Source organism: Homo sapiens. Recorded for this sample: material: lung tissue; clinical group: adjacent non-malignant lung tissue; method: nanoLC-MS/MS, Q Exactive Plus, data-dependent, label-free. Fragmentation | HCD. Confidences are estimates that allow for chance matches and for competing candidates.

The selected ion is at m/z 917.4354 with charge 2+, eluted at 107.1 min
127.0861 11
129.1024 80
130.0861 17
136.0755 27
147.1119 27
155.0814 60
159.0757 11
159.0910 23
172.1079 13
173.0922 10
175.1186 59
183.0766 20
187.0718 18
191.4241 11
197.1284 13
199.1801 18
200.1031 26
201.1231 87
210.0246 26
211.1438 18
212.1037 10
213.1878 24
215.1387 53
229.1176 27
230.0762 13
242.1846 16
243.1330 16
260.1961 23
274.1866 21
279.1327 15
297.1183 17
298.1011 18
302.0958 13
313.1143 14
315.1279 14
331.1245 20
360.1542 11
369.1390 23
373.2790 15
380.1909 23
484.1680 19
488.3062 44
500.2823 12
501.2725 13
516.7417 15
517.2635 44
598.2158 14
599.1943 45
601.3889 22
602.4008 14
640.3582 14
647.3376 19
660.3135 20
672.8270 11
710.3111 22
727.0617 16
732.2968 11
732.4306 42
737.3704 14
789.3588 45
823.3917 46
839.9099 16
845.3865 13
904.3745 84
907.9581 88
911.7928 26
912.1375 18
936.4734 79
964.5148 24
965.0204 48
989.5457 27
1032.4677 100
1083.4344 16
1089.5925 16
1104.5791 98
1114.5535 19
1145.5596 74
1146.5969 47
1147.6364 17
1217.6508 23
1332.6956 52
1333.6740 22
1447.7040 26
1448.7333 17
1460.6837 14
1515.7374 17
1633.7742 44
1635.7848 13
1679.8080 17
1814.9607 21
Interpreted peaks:
m/z 129.1024: y1-H2O
m/z 130.0861: y1-NH3
m/z 147.1119: y1
m/z 159.0910: imm W
m/z 172.1079: a2
m/z 183.0766: b2-NH3
m/z 200.1031: b2
m/z 242.1846: y2-H2O
m/z 260.1961: y2
m/z 297.1183: b3-H2O
m/z 298.1011: b3-NH3
m/z 302.0958: int(DAD)
m/z 315.1279: b3
m/z 369.1390: b4-NH3
m/z 373.2790: y3
m/z 484.1680: b5-NH3
m/z 488.3062: y4
m/z 598.2158: b6-H2O
m/z 599.1943: b6-NH3
m/z 601.3889: y5
m/z 732.4306: y6
m/z 989.5457: y8
m/z 1083.4344: b10-H2O
m/z 1104.5791: y9
m/z 1217.6508: y10
m/z 1332.6956: y11
m/z 1447.7040: y12
m/z 1633.7742: y14
Plausible peptides:
1. QADADDIDAWMLDILK as its M+1 isotope - 0.90
Modifications: none
Bond coverage: 13 of 15
Protein match: Spectrin beta chain, non-erythrocytic 1 (SPTBN1, Q01082)
Taxon: Homo sapiens